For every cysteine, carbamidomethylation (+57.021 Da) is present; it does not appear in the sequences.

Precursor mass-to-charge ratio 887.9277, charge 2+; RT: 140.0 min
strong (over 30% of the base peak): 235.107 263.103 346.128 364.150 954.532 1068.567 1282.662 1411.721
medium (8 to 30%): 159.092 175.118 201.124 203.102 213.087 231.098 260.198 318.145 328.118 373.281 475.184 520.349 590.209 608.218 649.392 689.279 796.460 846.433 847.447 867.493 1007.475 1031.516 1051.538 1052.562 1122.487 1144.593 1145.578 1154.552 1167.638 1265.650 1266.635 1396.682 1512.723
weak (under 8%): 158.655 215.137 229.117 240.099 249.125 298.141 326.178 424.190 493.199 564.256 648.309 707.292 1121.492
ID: DFTEDVNSAFEFLLK - confident
Molecular formula: C82H119N17O27
Calculated monoisotopic mass: 1773.8461 Da
Error: -3.0 ppm
Matched intensity: 70%
Protein match: Mediator of RNA polymerase II transcription subunit 24 (Med24, A0A8C2M7R5)
Organism: Cricetulus griseus
Precursor neutral mass: 1773.841 Da
Peaks accounted for: 260.198 [y(2)], 373.281 [y(3)], 520.349 [y(4)], 649.392 [y(5)], 796.460 [y(6)], 867.493 [y(7)], 954.532 [y(8)], 1068.567 [y(9)], 1167.638 [y(10)], 1282.662 [y(11)], 1411.721 [y(12)], 263.103 [b(2)], 364.150 [b(3)], 493.199 [b(4)], 608.218 [b(5)], 707.292 [b(6)], 1051.538 [y(9)-NH3], 1265.650 [y(11)-NH3], 475.184 [b(4)-H2O], 590.209 [b(5)-H2O], 689.279 [b(6)-H2O], 235.107 [a(2)], 203.102 [internal-TE-CO], 213.087 [internal-TE-H2O], 231.098 [internal-TE], 249.125 [internal-FT], 424.190 [internal-FEF]

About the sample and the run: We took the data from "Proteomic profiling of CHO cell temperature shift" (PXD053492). Sample source (organism): Cricetulus griseus. Conditions of this sample: strain: CHO-K1 (monoclonal antibody producing); material: cells; medium: SFM-II; treatment: 37 °C (no shift). Digested with trypsin. The peptide ions were fragmented by HCD; the mass spectrometer was Orbitrap Eclipse.